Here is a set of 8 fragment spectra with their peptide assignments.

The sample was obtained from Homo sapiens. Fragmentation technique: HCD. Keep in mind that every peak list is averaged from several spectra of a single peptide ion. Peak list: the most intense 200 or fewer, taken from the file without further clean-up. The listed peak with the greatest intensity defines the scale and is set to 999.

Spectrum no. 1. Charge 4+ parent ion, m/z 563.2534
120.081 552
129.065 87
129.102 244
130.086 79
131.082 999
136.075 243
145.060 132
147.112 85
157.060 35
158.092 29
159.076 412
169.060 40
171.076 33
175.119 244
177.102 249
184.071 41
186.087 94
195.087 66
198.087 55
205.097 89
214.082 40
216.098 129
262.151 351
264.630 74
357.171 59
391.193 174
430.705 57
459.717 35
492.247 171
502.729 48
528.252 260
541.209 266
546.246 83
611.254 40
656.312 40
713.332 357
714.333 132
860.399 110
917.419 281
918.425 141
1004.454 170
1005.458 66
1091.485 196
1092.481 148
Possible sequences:
1. SGFGQHESGSGKSSGFGQHESR 99%
Share of listed intensity explained: 57%
Cleavages seen: 11 of 21
Organism: Homo sapiens
Peak assignments:
- Imm-F, 120.081
- y6, 713.332
- y2, 262.151
- y8, 917.419
- y4, 528.252
- int GF-28, 177.102
- y1, 175.119
- y10, 1091.485
- y3, 391.193
- y9, 1004.454
- y10 isotope, 1092.481
- y8 isotope, 918.425
- y6 isotope, 714.333
- b2, 145.060
- y7, 860.399
- int GQ, 186.087
- int GF, 205.097
- y10(2+), 546.246
- y4(2+), 264.630
- y9 isotope, 1005.458
- y6(2+), 357.171
- y7(2+), 430.705
- y9(2+), 502.729
- y5, 656.312
- y1-17, 158.092

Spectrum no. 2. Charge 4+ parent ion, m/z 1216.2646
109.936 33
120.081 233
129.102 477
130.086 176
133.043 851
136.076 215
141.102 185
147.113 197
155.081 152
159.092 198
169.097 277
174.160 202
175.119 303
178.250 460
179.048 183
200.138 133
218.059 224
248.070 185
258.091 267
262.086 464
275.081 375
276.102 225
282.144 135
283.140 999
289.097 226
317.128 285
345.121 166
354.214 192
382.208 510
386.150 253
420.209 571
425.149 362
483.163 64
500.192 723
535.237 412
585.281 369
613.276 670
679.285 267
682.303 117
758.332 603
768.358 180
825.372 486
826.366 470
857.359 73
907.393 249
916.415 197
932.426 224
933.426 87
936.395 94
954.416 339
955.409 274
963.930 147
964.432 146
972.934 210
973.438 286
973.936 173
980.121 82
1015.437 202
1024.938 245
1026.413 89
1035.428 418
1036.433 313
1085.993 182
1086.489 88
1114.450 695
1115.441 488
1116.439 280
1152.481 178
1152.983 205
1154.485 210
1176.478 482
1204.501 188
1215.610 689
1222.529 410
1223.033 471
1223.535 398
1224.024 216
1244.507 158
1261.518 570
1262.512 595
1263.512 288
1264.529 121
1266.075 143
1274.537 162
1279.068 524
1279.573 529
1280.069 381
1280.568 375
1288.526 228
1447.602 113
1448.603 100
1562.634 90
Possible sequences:
1. SC[+57.0215]SSRPC[+57.0215]VPPSC[+57.0215]HGYTLPGAC[+57.0215]NIPANVSNC[+57.0215]NWFC[+57.0215]EGSFNGSEK 90%
Share of listed intensity explained: 46%
Cleavages seen: 10 of 42
Peak assignments:
- int PAN, 283.140
- Imm-C(cam), 133.043
- int PGAC[+57.0215]N, 500.192
- y10, 1114.450
- int PGAC[+57.0215]NI, 613.276
- y11 isotope, 1262.512
- y4, 420.209
- y11, 1261.518
- int PANV, 382.208
- y10 isotope, 1115.441
- y8, 825.372
- y1-18, 129.102
- y8 isotope, 826.366
- y9, 954.416
- y11 2nd isotope, 1263.512
- y10 2nd isotope, 1116.439
- y9 isotope, 955.409
- b12-18(2+), 679.285
- int PGAC[+57.0215], 386.150
- Imm-F, 120.081
- int GAC[+57.0215], 289.097
- Imm-Y, 136.076
- y20(2+) isotope, 1152.983
- Imm-W, 159.092
- y1, 147.113
- b2, 248.070
- y7, 768.358
- y20(2+), 1152.481
- y1-17, 130.086
- int PSC[+57.0215], 345.121
- y11-17, 1244.507
- int PPS, 282.144
- y11 3rd isotope, 1264.529
- y12, 1447.602
- y12 isotope, 1448.603
- y9-18, 936.395

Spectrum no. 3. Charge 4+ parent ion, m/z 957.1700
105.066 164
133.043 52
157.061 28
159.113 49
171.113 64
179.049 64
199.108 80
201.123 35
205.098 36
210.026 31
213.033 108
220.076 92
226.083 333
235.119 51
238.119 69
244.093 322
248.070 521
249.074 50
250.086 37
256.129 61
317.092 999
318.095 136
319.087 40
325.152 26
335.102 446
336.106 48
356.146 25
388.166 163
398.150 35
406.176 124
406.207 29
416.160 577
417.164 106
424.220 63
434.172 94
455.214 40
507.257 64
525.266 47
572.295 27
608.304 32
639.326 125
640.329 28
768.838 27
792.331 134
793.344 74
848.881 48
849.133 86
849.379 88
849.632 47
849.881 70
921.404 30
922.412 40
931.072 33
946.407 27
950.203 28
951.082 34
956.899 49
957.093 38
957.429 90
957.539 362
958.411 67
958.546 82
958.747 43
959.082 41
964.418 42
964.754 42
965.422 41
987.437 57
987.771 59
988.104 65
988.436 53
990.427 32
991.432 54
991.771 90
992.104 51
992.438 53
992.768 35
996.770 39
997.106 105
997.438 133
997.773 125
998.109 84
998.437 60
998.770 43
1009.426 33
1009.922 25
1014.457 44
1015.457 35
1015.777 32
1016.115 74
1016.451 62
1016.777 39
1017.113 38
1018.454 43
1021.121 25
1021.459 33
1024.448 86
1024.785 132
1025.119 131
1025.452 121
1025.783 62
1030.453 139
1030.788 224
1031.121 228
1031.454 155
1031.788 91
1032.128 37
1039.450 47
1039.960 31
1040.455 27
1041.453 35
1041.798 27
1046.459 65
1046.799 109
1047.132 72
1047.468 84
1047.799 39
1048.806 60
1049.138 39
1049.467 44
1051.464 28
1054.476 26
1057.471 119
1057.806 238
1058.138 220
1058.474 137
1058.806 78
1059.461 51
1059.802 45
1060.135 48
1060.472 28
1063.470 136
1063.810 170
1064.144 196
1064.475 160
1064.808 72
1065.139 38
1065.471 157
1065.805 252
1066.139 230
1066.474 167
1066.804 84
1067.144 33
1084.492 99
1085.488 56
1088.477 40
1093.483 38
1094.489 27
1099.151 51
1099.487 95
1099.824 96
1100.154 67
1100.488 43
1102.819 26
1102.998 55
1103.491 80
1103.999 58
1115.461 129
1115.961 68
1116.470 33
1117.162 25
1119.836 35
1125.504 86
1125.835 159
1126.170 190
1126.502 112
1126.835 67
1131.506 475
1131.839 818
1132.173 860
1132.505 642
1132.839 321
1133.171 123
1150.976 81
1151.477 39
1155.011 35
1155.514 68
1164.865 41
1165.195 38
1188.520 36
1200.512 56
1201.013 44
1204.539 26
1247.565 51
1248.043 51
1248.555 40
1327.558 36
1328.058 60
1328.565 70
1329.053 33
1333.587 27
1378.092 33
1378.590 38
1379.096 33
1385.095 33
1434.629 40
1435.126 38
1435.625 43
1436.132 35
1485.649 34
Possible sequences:
1. SC[+57.0215]SVPTGPATTIC[+57.0215]SSDKSC[+57.0215]RC[+57.0215]GVC[+57.0215]LPSTC[+57.0215]PHTVW 90%
Share of listed intensity explained: 41%
Cleavages seen: 13 of 33
Organism: Homo sapiens
Peak assignments:
- b3-18, 317.092
- y30(3+) 2nd isotope, 1132.173
- y30(3+) isotope, 1131.839
- y30(3+) 3rd isotope, 1132.505
- b4-18, 416.160
- b2, 248.070
- y30(3+), 1131.506
- b3, 335.102
- b3-18 isotope, 318.095
- y5, 639.326
- a4, 406.176
- y27(3+) isotope, 1046.799
- b4-18 isotope, 417.164
- y9, 1084.492
- y29(3+) 2nd isotope, 1099.824
- y29(3+) isotope, 1099.487
- b4, 434.172
- a2, 220.076
- y27(3+) 3rd isotope, 1047.468
- int PT, 199.108
- y18(2+) isotope, 1103.491
- y27(3+) 2nd isotope, 1047.132
- y22(2+) 2nd isotope, 1328.565
- int PTG-18, 238.119
- y29(3+) 3rd isotope, 1100.154
- y27(3+), 1046.459
- int PT-28, 171.113
- int PTGPA, 424.220
- int PTG, 256.129
- y22(2+) isotope, 1328.058
- y18(2+) 2nd isotope, 1103.999
- y8, 987.437
- y9 isotope, 1085.488
- y18(2+), 1102.998
- y8 isotope, 988.436
- Imm-C(cam), 133.043
- y29(3+), 1099.151
- int PH, 235.119
- b2 isotope, 249.074
- b3 isotope, 336.106
- int PTGPAT, 525.266
- y24(2+) 2nd isotope, 1435.625
- y24(2+), 1434.629
- y24(2+) isotope, 1435.126
- y22(2+), 1327.558
- y1, 205.098
- y24(2+) 3rd isotope, 1436.132
- int TV, 201.123
- y22(2+) 3rd isotope, 1329.053
- y25(3+), 990.427
- y5 isotope, 640.329

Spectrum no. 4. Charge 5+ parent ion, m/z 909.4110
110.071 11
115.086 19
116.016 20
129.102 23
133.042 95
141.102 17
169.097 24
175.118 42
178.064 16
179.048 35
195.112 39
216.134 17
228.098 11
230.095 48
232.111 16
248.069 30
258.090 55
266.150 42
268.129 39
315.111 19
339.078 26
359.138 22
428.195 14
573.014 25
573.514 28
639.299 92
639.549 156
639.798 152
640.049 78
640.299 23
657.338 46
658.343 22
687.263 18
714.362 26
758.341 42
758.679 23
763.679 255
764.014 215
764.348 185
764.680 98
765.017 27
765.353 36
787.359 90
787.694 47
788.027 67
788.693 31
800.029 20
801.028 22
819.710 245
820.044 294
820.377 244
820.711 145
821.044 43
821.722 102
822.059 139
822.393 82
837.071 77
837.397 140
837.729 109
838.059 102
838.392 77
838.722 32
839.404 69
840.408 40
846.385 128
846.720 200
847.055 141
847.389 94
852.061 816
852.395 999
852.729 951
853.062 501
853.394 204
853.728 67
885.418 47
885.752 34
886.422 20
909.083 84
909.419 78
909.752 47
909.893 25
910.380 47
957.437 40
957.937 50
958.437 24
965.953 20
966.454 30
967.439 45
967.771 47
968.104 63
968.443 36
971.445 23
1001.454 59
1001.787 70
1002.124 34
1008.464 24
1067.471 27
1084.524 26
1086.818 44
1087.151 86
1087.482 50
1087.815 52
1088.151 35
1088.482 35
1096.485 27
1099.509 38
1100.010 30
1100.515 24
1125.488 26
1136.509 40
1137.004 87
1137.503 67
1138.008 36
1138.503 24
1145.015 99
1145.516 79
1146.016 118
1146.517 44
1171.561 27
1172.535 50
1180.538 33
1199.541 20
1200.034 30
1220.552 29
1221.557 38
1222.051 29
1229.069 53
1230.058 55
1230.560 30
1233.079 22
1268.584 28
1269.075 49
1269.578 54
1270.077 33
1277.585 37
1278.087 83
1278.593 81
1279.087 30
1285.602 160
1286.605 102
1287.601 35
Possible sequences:
1. AC[+57.0215]SKPIGPC[+57.0215]LSNPC[+57.0215]TSC[+57.0215]VPPAPC[+57.0215]TPC[+57.0215]APRPRC[+57.0215]GPC[+57.0215]NSFVR 90%
Share of listed intensity explained: 67%
Cleavages seen: 13 of 39
Organism: Homo sapiens
Peak assignments:
- y22(3+) isotope, 852.395
- y22(3+) 2nd isotope, 852.729
- y22(3+), 852.061
- y22(3+) 3rd isotope, 853.062
- y21(3+) isotope, 820.044
- y19(3+), 763.679
- y21(3+), 819.710
- y21(3+) 2nd isotope, 820.377
- y19(3+) isotope, 764.014
- y19(3+) 2nd isotope, 764.348
- b12, 1285.602
- y21(3+) 3rd isotope, 820.711
- y19(2+) 2nd isotope, 1146.016
- b12 isotope, 1286.605
- y19(2+), 1145.015
- y19(3+) 3rd isotope, 764.680
- Imm-C(cam), 133.042
- y20(3+), 787.359
- y19-17(2+) isotope, 1137.004
- y28(3+) isotope, 1087.151
- y22(2+) isotope, 1278.087
- y22(2+) 2nd isotope, 1278.593
- y19(2+) isotope, 1145.516
- p(5+), 909.419
- y19-17(2+) 2nd isotope, 1137.503
- y20(3+) 2nd isotope, 788.027
- y25(3+) 2nd isotope, 968.104
- int PC[+57.0215], 258.090
- y22-17(2+) isotope, 1269.578
- y21(2+), 1229.069
- y28(3+) 3rd isotope, 1087.815
- y28(3+) 2nd isotope, 1087.482
- y16-17(2+) isotope, 957.937
- y22-17(2+), 1269.075
- int PC[+57.0215]-28, 230.095
- y20(3+) isotope, 787.694
- y25(3+) isotope, 967.771
- b6, 657.338
- y25(3+), 967.439
- y28(3+), 1086.818
- y19(2+) 3rd isotope, 1146.517
- y1, 175.118
- int PPA, 266.150
- y16-17(2+), 957.437
- y19-17(2+), 1136.509
- int PP, 195.112
- y22(2+), 1277.585
- y19-17(2+) 3rd isotope, 1138.008
- y25(3+) 3rd isotope, 968.443
- b12 2nd isotope, 1287.601
- y20(2+), 1180.538
- y22-17(2+) 2nd isotope, 1270.077
- y22(2+) 3rd isotope, 1279.087
- int C[+57.0215]S, 248.069
- y16(2+) isotope, 966.454
- y21-17(2+), 1220.552
- b12-17, 1268.584
- b11, 1171.561
- b10, 1084.524
- b7, 714.362
- y16-17(2+) 2nd isotope, 958.437
- int PA, 169.097
- b9, 971.445
- int PC[+57.0215]T, 359.138
- b6 isotope, 658.343
- y16(2+), 965.953
- int GPC[+57.0215], 315.111
- int PC[+57.0215]TPC[+57.0215]A, 687.263
- int SK, 216.134
- int PA-28, 141.102
- int IGPC[+57.0215], 428.195

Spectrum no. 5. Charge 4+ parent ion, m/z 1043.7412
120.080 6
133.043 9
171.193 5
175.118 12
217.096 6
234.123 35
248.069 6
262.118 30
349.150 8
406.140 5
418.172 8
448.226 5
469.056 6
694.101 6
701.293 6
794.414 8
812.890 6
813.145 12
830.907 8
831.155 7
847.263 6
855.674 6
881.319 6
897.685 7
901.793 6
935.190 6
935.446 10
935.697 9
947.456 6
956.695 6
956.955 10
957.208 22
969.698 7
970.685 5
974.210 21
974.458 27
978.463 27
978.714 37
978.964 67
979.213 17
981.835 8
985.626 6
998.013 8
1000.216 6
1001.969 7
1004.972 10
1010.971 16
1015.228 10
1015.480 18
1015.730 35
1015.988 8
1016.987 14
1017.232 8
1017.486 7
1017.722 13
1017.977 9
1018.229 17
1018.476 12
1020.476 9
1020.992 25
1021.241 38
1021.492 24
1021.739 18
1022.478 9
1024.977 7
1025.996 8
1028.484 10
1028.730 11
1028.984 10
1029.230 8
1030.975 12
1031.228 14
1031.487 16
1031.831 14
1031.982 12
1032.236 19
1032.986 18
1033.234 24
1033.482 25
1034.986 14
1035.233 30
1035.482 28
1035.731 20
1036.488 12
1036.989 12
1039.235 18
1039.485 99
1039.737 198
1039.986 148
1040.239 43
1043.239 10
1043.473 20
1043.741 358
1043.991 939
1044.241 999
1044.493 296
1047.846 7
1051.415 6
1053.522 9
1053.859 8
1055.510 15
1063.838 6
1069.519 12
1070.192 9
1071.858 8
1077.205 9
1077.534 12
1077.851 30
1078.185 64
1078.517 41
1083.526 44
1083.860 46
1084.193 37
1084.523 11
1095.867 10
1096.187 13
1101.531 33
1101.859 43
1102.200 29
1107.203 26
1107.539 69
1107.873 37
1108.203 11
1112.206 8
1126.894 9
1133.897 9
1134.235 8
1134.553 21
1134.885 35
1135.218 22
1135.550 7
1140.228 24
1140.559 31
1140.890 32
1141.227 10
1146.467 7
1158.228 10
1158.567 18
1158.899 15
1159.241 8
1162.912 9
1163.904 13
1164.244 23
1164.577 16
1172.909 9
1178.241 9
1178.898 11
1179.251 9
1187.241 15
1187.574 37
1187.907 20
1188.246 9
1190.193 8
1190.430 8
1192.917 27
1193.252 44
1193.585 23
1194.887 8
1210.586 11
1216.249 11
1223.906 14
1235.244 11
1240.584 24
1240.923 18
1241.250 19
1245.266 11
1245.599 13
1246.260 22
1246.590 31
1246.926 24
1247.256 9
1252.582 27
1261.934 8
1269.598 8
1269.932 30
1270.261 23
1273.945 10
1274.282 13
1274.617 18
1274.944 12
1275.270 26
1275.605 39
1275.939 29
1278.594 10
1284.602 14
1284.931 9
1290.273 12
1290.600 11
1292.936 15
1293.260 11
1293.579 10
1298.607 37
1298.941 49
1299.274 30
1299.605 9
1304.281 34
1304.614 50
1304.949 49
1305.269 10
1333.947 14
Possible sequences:
1. NFSSC[+57.0215]SAVAPKTGNRC[+57.0215]C[+57.0215]ISAAPYRGVSC[+57.0215]YRGLTGFGSR 90%
Share of listed intensity explained: 67%
Cleavages seen: 12 of 37
Organism: Homo sapiens
Peak assignments:
- p(4+) 2nd isotope, 1044.241
- p(4+) isotope, 1043.991
- p(4+), 1043.741
- p(4+) 3rd isotope, 1044.493
- p-17(4+) isotope, 1039.737
- p-17(4+) 2nd isotope, 1039.986
- p-17(4+), 1039.485
- y30(3+) isotope, 1107.539
- y36(4+) 2nd isotope, 978.964
- b36(3+) isotope, 1304.614
- b36(3+) 2nd isotope, 1304.949
- y29(3+) isotope, 1083.860
- y29(3+), 1083.526
- y33(3+) isotope, 1193.252
- p-17(4+) 3rd isotope, 1040.239
- y29(3+) 2nd isotope, 1084.193
- y36(4+) isotope, 978.714
- y30(3+) 2nd isotope, 1107.873
- a2, 234.123
- y37(4+) 2nd isotope, 1015.730
- b36(3+), 1304.281
- y31(3+) 2nd isotope, 1140.890
- y34(3+) isotope, 1246.590
- y31(3+) isotope, 1140.559
- b2, 262.118
- y36(4+), 978.463
- y33(3+), 1192.917
- y30(3+), 1107.203
- y31(3+), 1140.228
- y34(3+) 2nd isotope, 1246.926
- y32(3+) isotope, 1164.244
- y33(3+) 2nd isotope, 1193.585
- y34(3+), 1246.260
- y35(4+) 2nd isotope, 957.208
- y37(4+) isotope, 1015.480
- p-18(4+), 1039.235
- y36(4+) 3rd isotope, 979.213
- y32(3+) 2nd isotope, 1164.577
- y32(3+), 1163.904
- y1, 175.118
- y29(3+) 3rd isotope, 1084.523
- y30(3+) 3rd isotope, 1108.203
- y31(3+) 3rd isotope, 1141.227
- y37(4+), 1015.228
- y35(4+) isotope, 956.955
- b36(3+) 3rd isotope, 1305.269
- y34(3+) 3rd isotope, 1247.256
- Imm-C(cam), 133.043
- b3, 349.150
- b4-18, 418.172
- y37(4+) 3rd isotope, 1015.988
- y8, 794.414
- y35(4+), 956.695
- Imm-F, 120.080
- int SC[+57.0215]SA, 406.140
- y4-18, 448.226

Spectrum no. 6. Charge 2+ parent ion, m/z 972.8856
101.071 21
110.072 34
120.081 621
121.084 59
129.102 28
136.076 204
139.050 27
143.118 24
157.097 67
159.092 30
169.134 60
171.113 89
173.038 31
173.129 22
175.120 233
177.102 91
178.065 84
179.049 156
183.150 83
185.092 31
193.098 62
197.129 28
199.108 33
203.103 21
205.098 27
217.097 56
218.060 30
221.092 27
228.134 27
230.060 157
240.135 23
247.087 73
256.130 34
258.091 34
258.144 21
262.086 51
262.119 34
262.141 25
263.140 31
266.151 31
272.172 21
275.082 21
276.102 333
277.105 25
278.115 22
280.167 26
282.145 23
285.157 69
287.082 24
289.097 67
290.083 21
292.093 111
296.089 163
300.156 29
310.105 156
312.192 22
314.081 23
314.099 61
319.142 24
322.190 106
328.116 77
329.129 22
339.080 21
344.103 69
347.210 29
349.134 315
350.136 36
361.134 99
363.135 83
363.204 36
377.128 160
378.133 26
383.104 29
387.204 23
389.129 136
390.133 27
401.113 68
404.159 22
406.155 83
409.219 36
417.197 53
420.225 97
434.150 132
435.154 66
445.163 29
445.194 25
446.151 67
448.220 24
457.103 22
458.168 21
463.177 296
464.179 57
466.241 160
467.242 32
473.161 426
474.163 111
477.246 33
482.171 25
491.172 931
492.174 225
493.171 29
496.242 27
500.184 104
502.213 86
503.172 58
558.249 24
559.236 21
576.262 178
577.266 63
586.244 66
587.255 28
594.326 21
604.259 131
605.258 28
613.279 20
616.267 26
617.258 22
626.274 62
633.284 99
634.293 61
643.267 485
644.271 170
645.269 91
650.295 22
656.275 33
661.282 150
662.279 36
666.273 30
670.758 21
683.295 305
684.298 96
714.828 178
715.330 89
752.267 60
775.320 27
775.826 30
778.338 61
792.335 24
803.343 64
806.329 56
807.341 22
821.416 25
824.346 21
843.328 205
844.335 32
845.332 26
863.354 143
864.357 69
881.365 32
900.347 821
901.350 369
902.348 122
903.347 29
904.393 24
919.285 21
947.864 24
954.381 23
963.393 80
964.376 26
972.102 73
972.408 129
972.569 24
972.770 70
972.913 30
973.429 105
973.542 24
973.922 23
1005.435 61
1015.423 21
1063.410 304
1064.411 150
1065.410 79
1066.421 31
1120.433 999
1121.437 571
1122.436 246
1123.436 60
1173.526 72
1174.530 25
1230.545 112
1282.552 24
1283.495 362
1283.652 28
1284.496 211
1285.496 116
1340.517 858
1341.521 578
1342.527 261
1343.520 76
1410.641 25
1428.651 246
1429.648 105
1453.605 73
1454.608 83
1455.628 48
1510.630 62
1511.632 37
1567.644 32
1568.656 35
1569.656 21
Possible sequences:
1. GGFDDLGYGYGC[+57.0215]GC[+57.0215]GSFR 99%
Share of listed intensity explained: 44%
Cleavages seen: 14 of 17
Organism: Homo sapiens
Peak assignments:
- y10, 1120.433
- y12, 1340.517
- y8, 900.347
- Imm-F, 120.081
- y12 isotope, 1341.521
- y10 isotope, 1121.437
- y8 isotope, 901.350
- y11, 1283.495
- y6, 683.295
- y9, 1063.410
- y12 2nd isotope, 1342.527
- y10 2nd isotope, 1122.436
- y1, 175.120
- y11 isotope, 1284.496
- y7, 843.328
- Imm-Y, 136.076
- y4, 466.241
- y9 isotope, 1064.411
- y8 2nd isotope, 902.348
- y11 2nd isotope, 1285.496
- y2, 322.190
- y6 isotope, 684.298
- y13 isotope, 1454.608
- y9 2nd isotope, 1065.410
- y12 3rd isotope, 1343.520
- y13, 1453.605
- int GFDD, 435.154
- y5, 626.274
- y10 3rd isotope, 1123.436
- Imm-F isotope, 121.084
- y13 2nd isotope, 1455.628
- y3, 409.219
- b3, 262.119
- y4 isotope, 467.242
- y7 isotope, 844.335
- y9 3rd isotope, 1066.421
- y6-17, 666.273
- y8 3rd isotope, 903.347
- p-17(2+), 964.376
- int FDD, 378.133
- y7 2nd isotope, 845.332
- int GYG, 278.115
- y12(2+), 670.758
- int GC[+57.0215]G, 275.082

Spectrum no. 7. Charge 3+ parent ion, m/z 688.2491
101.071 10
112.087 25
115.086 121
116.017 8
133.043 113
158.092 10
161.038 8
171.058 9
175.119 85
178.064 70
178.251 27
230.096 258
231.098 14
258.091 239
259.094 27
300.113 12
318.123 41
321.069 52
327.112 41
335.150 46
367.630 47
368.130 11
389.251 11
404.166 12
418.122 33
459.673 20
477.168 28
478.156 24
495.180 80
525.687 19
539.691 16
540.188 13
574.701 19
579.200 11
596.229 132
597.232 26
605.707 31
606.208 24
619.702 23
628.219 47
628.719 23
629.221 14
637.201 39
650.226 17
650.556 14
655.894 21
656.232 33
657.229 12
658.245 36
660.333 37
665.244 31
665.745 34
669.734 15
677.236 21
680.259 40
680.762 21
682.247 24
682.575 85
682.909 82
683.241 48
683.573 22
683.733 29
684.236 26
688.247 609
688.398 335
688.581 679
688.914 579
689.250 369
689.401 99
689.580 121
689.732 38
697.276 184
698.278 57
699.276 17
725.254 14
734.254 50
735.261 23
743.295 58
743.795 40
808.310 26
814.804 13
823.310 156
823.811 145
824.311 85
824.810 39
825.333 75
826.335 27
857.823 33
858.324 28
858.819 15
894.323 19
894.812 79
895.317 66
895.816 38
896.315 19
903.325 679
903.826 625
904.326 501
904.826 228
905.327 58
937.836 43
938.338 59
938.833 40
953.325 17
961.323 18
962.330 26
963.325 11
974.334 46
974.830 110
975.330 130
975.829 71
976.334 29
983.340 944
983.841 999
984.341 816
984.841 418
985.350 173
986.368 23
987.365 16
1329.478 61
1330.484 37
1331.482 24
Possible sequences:
1. QPTC[+57.0215]C[+57.0215]SPSC[+57.0215]C[+57.0215]QTTC[+57.0215]C[+57.0215]R 90%
Share of listed intensity explained: 30%
Cleavages seen: 7 of 15
Organism: Homo sapiens
Peak assignments:
- p(3+) isotope, 688.581
- p(3+), 688.247
- p(3+) 2nd isotope, 688.914
- p(3+) 3rd isotope, 689.250
- y5, 697.276
- y4, 596.229
- Imm-C(cam), 133.043
- y1, 175.119
- p-17(3+), 682.575
- p-17(3+) isotope, 682.909
- y3, 495.180
- y6, 825.333
- y10, 1329.478
- y5 isotope, 698.278
- b6, 734.254
- p-17(3+) 2nd isotope, 683.241
- y2, 335.150
- y2-17, 318.123
- y10 isotope, 1330.484
- y10(2+) isotope, 665.745
- y10-18(2+), 656.232
- y10(2+), 665.244
- y3-18, 477.168
- y6 isotope, 826.335
- y4 isotope, 597.232
- y6-17, 808.310
- Imm-R-17, 112.087
- p-18(3+), 682.247
- y3-17, 478.156
- int PTC[+57.0215]C[+57.0215]S, 606.208
- y10 2nd isotope, 1331.482
- b6 isotope, 735.261
- p-17(3+) 3rd isotope, 683.573
- y5 2nd isotope, 699.276
- y6-18(2+), 404.166
- y4-17, 579.200
- a1, 101.071
- y1-17, 158.092

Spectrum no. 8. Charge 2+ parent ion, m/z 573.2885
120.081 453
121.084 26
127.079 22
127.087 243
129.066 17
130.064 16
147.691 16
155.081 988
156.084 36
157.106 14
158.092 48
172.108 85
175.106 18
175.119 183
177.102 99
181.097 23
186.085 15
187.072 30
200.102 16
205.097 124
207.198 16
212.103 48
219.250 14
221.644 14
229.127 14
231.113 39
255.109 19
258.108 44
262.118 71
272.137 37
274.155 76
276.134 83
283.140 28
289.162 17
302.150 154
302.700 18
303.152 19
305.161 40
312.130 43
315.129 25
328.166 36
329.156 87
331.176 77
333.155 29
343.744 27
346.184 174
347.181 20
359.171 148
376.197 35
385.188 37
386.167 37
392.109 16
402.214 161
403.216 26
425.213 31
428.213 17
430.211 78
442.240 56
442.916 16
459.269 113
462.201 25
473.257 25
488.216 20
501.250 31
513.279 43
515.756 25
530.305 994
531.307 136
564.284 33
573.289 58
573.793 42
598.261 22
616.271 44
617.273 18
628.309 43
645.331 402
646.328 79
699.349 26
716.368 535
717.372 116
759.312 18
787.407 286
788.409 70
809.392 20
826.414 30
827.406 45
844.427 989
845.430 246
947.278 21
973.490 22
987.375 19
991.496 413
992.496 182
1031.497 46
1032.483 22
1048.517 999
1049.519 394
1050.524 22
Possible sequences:
1. PGFGAADALGNR 99%
Share of listed intensity explained: 92%
Cleavages seen: 11 of 11
Peak assignments:
- y11, 1048.517
- y5, 530.305
- y9, 844.427
- b2, 155.081
- y7, 716.368
- Imm-F, 120.081
- y10, 991.496
- y6, 645.331
- y11 isotope, 1049.519
- y8, 787.407
- y9 isotope, 845.430
- a2, 127.087
- y1, 175.119
- y10 isotope, 992.496
- y3, 346.184
- a5, 402.214
- b3, 302.150
- b4, 359.171
- y5 isotope, 531.307
- int GF, 205.097
- y7 isotope, 717.372
- y4, 459.269
- int GF-28, 177.102
- y3-17, 329.156
- int FGA, 276.134
- y6 isotope, 646.328
- b5, 430.211
- a4, 331.176
- a3, 274.155
- int GFG, 262.118
- y8 isotope, 788.409
- p(2+), 573.289
- y4-17, 442.240
- y1-17, 158.092
- y11-17, 1031.497
- y9-17, 827.406
- int AAD, 258.108
- b7, 616.271
- y6-17, 628.309
- y5-17, 513.279
- p(2+) isotope, 573.793
- y2-17, 272.137
- b2 isotope, 156.084
- p-18(2+), 564.284
- b6, 501.250
- y9-18, 826.414
- int AD, 187.072
- int GFGA, 333.155
- a5 isotope, 403.216
- y7-17, 699.349
- Imm-F isotope, 121.084
- int GAAD, 315.129
- y11-18(2+), 515.756
- a6, 473.257
- b7-18, 598.261
- y11-17 isotope, 1032.483
- y10-18, 973.490
- y11 2nd isotope, 1050.524
- y3 isotope, 347.181
- b3 isotope, 303.152
- b7 isotope, 617.273
- y2, 289.162
- int GA, 129.066
- int GAA, 200.102
- y1-18, 157.106